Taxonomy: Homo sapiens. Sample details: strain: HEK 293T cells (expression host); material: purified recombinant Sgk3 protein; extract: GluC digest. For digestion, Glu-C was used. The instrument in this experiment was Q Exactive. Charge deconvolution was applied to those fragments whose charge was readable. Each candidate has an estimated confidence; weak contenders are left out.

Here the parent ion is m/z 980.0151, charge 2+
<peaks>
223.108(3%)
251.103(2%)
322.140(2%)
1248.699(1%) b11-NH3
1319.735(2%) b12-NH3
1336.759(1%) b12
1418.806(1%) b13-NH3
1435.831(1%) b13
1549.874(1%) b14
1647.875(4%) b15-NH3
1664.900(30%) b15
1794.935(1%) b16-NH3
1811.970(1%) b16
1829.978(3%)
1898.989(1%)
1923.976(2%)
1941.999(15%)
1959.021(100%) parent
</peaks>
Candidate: KGLFRRGEAHLAVNDFE
Posterior probability: 0.90
Chemical formula: C87H135N27O25 | Matched intensity: 84% | Protein match: Peptidyl-prolyl cis-trans isomerase FKBP4 (FKBP4, Q02790) | Protein positions: 354-370 | Species: Homo sapiens